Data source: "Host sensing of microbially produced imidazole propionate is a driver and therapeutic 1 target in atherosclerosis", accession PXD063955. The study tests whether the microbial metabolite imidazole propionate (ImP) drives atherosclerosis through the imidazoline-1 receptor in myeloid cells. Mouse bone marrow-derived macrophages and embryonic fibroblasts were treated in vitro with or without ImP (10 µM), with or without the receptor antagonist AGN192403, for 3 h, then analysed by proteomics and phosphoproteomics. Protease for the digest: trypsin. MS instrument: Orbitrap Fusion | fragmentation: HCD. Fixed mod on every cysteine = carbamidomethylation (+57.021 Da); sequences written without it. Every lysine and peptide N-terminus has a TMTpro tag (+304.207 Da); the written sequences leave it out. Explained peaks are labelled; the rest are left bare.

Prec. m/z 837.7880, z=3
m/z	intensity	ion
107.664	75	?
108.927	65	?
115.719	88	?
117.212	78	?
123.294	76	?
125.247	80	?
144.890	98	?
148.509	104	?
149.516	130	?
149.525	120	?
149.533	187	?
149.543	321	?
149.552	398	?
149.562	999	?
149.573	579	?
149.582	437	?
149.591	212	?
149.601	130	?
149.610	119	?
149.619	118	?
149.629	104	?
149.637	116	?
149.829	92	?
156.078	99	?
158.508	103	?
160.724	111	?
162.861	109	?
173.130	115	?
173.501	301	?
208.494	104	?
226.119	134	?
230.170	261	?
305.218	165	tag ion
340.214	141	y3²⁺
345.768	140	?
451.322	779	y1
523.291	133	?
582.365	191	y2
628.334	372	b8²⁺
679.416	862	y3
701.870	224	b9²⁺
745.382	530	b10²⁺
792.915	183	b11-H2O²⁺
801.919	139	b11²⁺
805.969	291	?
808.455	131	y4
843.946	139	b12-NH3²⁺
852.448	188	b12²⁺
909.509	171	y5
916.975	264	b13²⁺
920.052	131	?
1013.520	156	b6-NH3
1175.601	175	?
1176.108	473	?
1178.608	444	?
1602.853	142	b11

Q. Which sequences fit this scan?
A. SRPPCQPQFSLTEPMK - strong, 90%

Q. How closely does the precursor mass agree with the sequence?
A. Theoretical m/z = 837.7830, thus error = +6.0 ppm.

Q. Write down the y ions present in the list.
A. y1, y2, y3, y4 and y5.